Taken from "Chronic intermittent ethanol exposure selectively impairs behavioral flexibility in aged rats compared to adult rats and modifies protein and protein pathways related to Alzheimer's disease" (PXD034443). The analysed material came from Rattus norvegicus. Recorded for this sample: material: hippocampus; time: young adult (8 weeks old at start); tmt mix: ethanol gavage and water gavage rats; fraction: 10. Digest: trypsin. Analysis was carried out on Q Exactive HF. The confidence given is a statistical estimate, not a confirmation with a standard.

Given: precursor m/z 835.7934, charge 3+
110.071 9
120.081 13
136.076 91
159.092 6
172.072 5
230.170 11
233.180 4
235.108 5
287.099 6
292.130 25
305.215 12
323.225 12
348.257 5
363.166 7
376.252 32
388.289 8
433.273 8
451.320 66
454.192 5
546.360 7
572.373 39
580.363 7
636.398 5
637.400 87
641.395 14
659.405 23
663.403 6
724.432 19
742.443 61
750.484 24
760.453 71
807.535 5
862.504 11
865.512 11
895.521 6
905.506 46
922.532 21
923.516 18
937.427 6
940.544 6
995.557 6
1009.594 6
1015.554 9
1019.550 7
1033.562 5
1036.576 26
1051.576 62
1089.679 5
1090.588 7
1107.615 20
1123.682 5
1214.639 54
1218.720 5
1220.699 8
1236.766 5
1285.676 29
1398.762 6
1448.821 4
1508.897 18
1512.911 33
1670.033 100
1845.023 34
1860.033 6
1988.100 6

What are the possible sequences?
1. [TMTpro]-APVSTYQYALANGDIWK[TMTpro] (high)

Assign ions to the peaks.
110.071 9 unassigned
120.081 13 unassigned
136.076 91 Y immonium
159.092 6 W immonium
172.072 5 int. NG
230.170 11 unassigned
233.180 4 unassigned
235.108 5 int. YA
287.099 6 int. NGD
292.130 25 int. YQ
305.215 12 intact tag
323.225 12 unassigned
348.257 5 a1
363.166 7 int. QYA
376.252 32 b1
388.289 8 unassigned
433.273 8 unassigned
451.320 66 y1
454.192 5 unassigned
546.360 7 unassigned
572.373 39 b3
580.363 7 unassigned
636.398 5 unassigned
637.400 87 y2
641.395 14 b4-H2O
659.405 23 b4
663.403 6 unassigned
724.432 19 unassigned
742.443 61 b5-H2O
750.484 24 y3
760.453 71 b5
807.535 5 unassigned
862.504 11 unassigned
865.512 11 y4
895.521 6 a6
905.506 46 b6-H2O
922.532 21 y5
923.516 18 b6
937.427 6 unassigned
940.544 6 unassigned
995.557 6 unassigned
1009.594 6 unassigned
1015.554 9 unassigned
1019.550 7 y6-NH3
1033.562 5 b7-H2O
1036.576 26 y6
1051.576 62 b7
1089.679 5 unassigned
1090.588 7 y7-NH3
1107.615 20 y7
1123.682 5 unassigned
1214.639 54 b8
1218.720 5 unassigned
1220.699 8 y8
1236.766 5 unassigned
1285.676 29 b9
1398.762 6 b10
1448.821 4 unassigned
1508.897 18 unassigned
1512.911 33 unassigned
1670.033 100 unassigned
1845.023 34 unassigned
1860.033 6 unassigned
1988.100 6 unassigned

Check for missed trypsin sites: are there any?
No, none.

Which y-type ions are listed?
y1, y2, y3, y4, y5, y6, y7 and y8.